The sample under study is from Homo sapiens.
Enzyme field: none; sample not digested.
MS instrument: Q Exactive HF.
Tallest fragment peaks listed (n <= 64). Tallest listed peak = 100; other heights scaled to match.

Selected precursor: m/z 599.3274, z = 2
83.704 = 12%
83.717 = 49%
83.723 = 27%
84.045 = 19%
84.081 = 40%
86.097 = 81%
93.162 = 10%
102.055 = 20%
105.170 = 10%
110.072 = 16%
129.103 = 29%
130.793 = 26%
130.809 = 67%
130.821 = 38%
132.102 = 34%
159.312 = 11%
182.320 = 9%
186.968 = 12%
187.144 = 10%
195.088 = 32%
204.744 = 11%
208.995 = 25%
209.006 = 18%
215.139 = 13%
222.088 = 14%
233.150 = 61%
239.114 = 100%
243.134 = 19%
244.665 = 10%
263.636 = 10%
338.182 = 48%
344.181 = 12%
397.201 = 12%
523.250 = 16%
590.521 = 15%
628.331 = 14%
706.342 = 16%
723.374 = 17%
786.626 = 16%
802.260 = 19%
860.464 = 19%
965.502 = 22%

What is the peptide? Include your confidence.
{"THVKEQLETL": 0.99}

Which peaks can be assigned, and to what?
132.102 y1, 233.150 y2, 860.464 y7, 239.114 b2, 338.182 b3, 723.374 b6, 965.502 b8, 215.139 y2-H2O, 344.181 y3-H2O, 706.342 b6-NH3, 243.134 int. LE, 84.045 immonium E-H2O, 84.081 immonium K-NH3, 86.097 immonium L/I, 102.055 immonium E, 110.072 immonium H